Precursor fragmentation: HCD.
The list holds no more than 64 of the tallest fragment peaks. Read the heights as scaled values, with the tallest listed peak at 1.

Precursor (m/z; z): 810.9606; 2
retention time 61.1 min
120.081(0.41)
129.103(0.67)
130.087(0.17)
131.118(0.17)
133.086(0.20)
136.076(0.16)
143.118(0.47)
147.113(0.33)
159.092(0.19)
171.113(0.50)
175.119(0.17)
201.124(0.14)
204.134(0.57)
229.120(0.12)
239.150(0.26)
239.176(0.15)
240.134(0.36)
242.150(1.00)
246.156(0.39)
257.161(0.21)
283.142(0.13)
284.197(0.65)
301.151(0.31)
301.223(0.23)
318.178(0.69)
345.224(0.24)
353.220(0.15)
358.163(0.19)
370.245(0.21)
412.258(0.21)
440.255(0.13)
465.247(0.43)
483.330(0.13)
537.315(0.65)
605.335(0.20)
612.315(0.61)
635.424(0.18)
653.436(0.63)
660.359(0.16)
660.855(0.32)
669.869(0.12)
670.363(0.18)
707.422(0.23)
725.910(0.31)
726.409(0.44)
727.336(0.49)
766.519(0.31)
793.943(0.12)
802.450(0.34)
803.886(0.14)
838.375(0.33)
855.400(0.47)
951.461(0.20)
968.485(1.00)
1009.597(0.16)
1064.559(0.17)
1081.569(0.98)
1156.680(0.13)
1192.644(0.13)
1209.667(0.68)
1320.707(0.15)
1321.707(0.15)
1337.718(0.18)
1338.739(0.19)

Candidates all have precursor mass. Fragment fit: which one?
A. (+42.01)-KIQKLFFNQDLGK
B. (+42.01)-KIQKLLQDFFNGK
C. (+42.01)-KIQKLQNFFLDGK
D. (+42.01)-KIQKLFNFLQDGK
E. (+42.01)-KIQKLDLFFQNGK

The answer is B. A count of matched b and y ions gives 12 for A, 20 for B, 12 for C, 12 for D and 13 for E.

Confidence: 99%
Fragment ions: 120.08: Imm-F, 129.10: y1-18, 130.09: y1-17, 143.12: a1, 147.11: y1, 171.11: b1, 204.13: y2, 242.15: internal IQ, 257.16: internal QK, 284.20: b2, 301.15: y3-17, 318.18: y3, 370.25: internal IQK, 412.26: b3, 465.25: y4, 483.33: internal IQKL, 605.34: y10^2+, 612.32: y5, 635.42: b5-18, 653.44: b5, 660.36: y11-18^2+, 660.86: y11-17^2+, 725.91: y12^2+, 726.41: y12^2+ M+1, 727.34: y6, 766.52: b6, 802.45: precursor-17^2+, 838.38: y7-17, 855.40: y7, 951.46: y8-17, 968.49: y8, 1009.60: b8, 1081.57: y9, 1156.68: b9, 1192.64: y10-17, 1209.67: y10, 1320.71: y11-17, 1321.71: y11-17 M+1, 1337.72: y11